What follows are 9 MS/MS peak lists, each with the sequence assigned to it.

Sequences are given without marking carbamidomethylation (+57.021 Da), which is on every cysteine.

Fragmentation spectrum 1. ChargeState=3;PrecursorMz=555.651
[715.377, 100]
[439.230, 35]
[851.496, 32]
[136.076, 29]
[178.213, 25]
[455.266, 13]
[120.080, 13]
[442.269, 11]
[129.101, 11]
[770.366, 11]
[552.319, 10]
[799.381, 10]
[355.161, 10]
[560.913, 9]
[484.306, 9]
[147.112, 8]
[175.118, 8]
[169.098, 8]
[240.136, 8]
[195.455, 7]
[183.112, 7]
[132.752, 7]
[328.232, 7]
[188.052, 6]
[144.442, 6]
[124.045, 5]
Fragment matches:
mz,ion
136.076,imm Y
175.118,y1
439.230,y3
552.319,y4
715.377,y5
851.496,b8
Best match: VDIKPINAVYIYTR
P(correct): 90%
Observed mass: 1663.931 Da

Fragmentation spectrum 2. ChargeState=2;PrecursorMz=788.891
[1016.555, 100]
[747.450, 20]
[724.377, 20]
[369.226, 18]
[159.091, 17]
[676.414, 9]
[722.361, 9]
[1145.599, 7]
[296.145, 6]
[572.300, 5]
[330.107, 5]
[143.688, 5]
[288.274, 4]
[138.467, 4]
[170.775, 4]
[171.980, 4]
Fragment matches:
mz,ion
159.091,imm W
369.226,y3
676.414,y6
747.450,y7
1016.555,y10
1145.599,y11
Best match: ASWSEPGDAPPLPPR
P(correct): 90%
Observed mass: 1575.767 Da

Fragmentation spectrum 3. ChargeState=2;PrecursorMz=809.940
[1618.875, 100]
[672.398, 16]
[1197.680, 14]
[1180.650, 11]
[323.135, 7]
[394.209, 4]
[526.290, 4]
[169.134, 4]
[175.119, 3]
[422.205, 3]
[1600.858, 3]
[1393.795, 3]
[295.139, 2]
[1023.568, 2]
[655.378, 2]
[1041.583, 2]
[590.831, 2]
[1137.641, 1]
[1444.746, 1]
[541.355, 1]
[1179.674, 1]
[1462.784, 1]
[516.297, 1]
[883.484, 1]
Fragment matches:
mz,ion
175.119,y1
295.139,a3
323.135,b3
394.209,a4
422.205,b4
526.290,internal PSLLD
541.355,y4
590.831,y10-NH3 2+
655.378,y5-NH3
672.398,y5
883.484,y7-NH3
1179.674,y10-H2O
1180.650,y10-NH3
1197.680,y10
1393.795,y12
1444.746,b13
1618.875,precursor
Best match: [Gln->pyro-Glu]-QNPVPSLLDMPIRR
P(correct): 90%
Observed mass: 1617.865 Da

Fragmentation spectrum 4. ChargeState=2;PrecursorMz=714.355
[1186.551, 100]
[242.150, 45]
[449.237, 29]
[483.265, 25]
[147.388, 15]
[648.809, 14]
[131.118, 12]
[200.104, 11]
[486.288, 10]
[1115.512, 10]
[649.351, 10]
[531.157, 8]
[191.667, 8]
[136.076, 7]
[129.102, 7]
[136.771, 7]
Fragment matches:
mz,ion
129.102,y1-H2O
136.076,imm Y
200.104,internal QA
242.150,b2
449.237,y5
483.265,b5-H2O
648.809,y13-H2O 2+
649.351,y7
1115.512,y11
1186.551,y12
Best match: IQASTDYSISAGSK
P(correct): 90%
Species: Trichoplusia ni
Observed mass: 1426.695 Da

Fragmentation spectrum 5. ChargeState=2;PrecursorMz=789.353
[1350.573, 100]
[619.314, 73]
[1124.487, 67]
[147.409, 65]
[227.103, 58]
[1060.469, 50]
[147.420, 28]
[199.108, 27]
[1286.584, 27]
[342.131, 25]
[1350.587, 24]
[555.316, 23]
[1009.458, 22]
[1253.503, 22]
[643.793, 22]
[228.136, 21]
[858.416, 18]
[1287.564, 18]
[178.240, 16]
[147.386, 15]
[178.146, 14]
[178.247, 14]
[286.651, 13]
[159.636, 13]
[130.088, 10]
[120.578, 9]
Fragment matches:
mz,ion
130.088,y1-NH3
228.136,b2
342.131,internal PED
555.316,y5-CH4SO
619.314,y5
1009.458,y9
1124.487,y10
1253.503,y11
1286.584,y12-CH4SO
1350.573,y12
Best match: INPEDSDSTPDM[Oxidation]LK
P(correct): 90%
Species: Trichoplusia ni
Observed mass: 1576.691 Da

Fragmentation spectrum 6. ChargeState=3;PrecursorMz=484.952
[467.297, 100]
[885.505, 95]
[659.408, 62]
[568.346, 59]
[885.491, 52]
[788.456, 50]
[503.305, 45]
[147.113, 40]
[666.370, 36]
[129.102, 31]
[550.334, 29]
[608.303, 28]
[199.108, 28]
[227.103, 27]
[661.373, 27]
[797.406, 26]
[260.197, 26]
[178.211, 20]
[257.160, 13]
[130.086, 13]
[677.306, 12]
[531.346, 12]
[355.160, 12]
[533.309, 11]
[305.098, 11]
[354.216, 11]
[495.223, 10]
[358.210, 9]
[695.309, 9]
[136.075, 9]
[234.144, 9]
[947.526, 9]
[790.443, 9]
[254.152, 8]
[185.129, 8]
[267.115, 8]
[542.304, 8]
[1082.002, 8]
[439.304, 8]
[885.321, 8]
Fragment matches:
mz,ion
129.102,y1-H2O
130.086,y1-NH3
147.113,y1
199.108,internal TP
227.103,internal PE
257.160,b3
260.197,y2
354.216,b4
355.160,internal PEQ
439.304,a5
467.297,b5
531.346,y5
550.334,b6-H2O
568.346,b6
659.408,y6
788.456,y7
885.505,y8
Best match: KGAPLTPEQASILK
P(correct): 99%
Species: Trichoplusia ni
Observed mass: 1451.834 Da

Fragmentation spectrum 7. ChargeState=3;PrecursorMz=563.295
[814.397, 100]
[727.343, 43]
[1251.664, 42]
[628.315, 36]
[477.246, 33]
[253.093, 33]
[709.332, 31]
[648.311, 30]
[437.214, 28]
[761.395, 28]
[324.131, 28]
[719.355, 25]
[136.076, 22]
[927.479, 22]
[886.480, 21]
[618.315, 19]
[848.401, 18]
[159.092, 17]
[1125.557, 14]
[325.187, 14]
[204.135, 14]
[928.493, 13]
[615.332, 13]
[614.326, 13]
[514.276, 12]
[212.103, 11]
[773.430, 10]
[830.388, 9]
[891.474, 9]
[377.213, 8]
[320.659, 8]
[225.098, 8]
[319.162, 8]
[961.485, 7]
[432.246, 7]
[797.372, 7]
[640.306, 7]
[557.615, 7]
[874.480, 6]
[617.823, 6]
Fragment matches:
mz,ion
159.092,imm W
212.103,internal PN
225.098,a2
253.093,b2
324.131,b3
325.187,internal LPN
377.213,y3
437.214,b4
514.276,y4
557.615,precursor-NH3 3+
617.823,y10-NH3 2+
628.315,y5
648.311,b6
761.395,b7
797.372,y6-NH3
814.397,y6
874.480,b8
927.479,y7
1251.664,y10
Best match: DHALPNLIWNHTTR
P(correct): 99%
Observed mass: 1686.863 Da

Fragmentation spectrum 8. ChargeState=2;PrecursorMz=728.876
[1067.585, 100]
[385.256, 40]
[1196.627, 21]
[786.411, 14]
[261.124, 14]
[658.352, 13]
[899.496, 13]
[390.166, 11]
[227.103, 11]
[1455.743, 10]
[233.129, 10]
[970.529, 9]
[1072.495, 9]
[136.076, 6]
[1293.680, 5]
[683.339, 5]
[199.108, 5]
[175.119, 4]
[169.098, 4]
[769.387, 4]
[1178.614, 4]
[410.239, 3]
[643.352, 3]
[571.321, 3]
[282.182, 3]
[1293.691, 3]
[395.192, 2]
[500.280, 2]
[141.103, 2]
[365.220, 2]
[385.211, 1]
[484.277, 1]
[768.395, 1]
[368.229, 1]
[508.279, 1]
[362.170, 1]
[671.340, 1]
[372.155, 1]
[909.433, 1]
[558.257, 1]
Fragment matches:
mz,ion
136.076,imm Y
141.103,internal PA-CO
169.098,internal PA
175.119,y1
199.108,internal PE-CO
227.103,internal PE
233.129,a2
261.124,b2
282.182,internal PAL
362.170,a3
368.229,y3-NH3
372.155,b3-H2O
385.256,y3
390.166,b3
395.192,internal PEPA
410.239,internal PALQ
500.280,y4
508.279,internal PEPAL
558.257,b5
571.321,y5
658.352,y6
671.340,b6
768.395,y7-H2O
769.387,y7-NH3
786.411,y7
899.496,y8
970.529,y9
1067.585,y10
1072.495,b10
1178.614,y11-H2O
1196.627,y11
1293.680,y12
Best match: YPEPALQSADPLR
P(correct): 99%
Species: Trichoplusia ni
Observed mass: 1455.737 Da

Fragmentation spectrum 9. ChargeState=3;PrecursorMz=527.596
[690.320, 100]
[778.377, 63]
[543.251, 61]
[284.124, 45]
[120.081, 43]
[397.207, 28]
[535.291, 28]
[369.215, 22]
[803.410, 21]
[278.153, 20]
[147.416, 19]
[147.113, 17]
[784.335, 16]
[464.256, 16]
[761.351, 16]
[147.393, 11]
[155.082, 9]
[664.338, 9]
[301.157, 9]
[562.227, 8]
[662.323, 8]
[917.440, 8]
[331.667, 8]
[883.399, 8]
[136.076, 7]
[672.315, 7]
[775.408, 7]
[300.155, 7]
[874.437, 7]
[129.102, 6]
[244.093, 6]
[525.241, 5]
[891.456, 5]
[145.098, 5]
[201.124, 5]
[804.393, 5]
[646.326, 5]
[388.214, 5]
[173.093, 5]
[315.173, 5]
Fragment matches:
mz,ion
120.081,imm F
129.102,y1-H2O
147.113,y1
244.093,internal NE
278.153,y2
464.256,y4
525.241,b4-H2O
535.291,y5
543.251,b4
646.326,y6-H2O
662.323,a5
664.338,y6
672.315,b5-H2O
690.320,b5
761.351,y7-NH3
775.408,a6
778.377,y7
803.410,b6
874.437,y8-NH3
891.456,y8
917.440,b7
Best match: ERQEFLNEASVMK
P(correct): 99%
Observed mass: 1579.766 Da

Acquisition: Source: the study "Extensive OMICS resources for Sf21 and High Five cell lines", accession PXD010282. Species listed for the study: Spodoptera frugiperda and Trichoplusia ni. Protein digestion was performed with trypsin. Where isotope peaks gave a fragment's charge, it was converted to its singly charged m/z.